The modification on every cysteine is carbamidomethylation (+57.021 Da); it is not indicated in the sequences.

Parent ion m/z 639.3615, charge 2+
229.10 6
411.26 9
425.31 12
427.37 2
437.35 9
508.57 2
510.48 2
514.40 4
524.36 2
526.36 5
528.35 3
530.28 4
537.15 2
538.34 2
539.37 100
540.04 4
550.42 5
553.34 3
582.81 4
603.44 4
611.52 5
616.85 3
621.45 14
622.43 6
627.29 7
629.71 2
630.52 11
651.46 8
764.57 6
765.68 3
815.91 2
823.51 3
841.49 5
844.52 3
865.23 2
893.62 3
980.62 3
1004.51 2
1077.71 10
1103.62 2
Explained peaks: 437.35 (y3 +YVR), 550.42 (y4 +I), 651.46 (y5 +T), 764.57 (y6 +L), 893.62 (y7 +E), 980.62 (y8 +S), 1077.71 (y9 +P), 539.37 (y9++), 514.40 (b5), 627.29 (b6 +L), 841.49 (b8 +TI), 1004.51 (b9 +Y), 1103.62 (b10 +V), 823.51 (b8-H2O), 630.52 (p-H2O++), 765.68 (y6 iso1)
Leading candidate: LSPSELTIYVR
ID confidence: likely
Alternative assignments: LSPSELTLYVR [unlikely]
I/L variants: identical fragment masses.

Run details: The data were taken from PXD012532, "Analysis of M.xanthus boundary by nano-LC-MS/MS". The analysed material came from Myxococcus xanthus DK 1622. Sample details: strain: DK1622; material: colony cells from interaction zone; medium: CTT agar (1.5%); pairing: wild type with wild type (non-boundary); genotype: wild type. Digested with trypsin. MS instrument: LTQ Orbitrap Velos | fragmentation: CID. MS2 resolution: low (0.5 m/z tolerance).